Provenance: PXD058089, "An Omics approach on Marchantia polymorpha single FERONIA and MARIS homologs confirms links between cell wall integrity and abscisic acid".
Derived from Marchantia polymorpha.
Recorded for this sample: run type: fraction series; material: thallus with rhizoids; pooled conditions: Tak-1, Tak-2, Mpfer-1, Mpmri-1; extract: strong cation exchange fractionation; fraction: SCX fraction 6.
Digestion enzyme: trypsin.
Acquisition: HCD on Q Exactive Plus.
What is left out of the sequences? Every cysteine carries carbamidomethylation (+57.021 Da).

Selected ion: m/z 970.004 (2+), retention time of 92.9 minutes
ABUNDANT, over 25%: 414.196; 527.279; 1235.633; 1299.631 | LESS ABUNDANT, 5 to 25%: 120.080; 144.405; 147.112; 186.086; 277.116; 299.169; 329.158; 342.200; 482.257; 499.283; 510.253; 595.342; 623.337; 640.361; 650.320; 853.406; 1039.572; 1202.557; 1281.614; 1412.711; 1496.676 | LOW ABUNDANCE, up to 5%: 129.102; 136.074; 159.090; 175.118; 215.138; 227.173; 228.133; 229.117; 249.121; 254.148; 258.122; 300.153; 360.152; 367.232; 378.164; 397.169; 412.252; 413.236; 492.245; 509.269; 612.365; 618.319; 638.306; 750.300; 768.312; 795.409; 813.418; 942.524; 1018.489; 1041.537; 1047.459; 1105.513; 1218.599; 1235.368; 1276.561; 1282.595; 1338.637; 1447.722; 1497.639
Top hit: NALDLLPPSPM(ox)VLDNWK (confidence 0.99)
Modified residues: oxidation on M11; Elemental formula: C88H139N21O26S; Monoisotopic mass: 1937.9921 Da; Explained intensity: 67%; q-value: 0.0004; Observed mass: 1937.993 Da; Stretches of unproven order: N1-A2, P7-S9, P10-W16
Assignments: 129.102 = y1-18, 147.112 = y1, 159.090 = imm. W, 186.086 = b2, 227.173 = int LL, 229.117 = int LD, 299.169 = b3, 300.153 = int ALD, 342.200 = int LDL, 397.169 = b4-17, 413.236 = int ALDL, 414.196 = b4, 499.283 = a5, 509.269 = b5-18, 510.253 = b5-17, 527.279 = b5, 612.365 = a6, 618.319 = y11-64^2+, 623.337 = b6-17, 640.361 = b6, 650.320 = y11^2+, 1018.489 = y8, 1235.633 = y11-64, 1281.614 = y11-18, 1282.595 = y11-17, 1299.631 = y11, 1412.711 = y12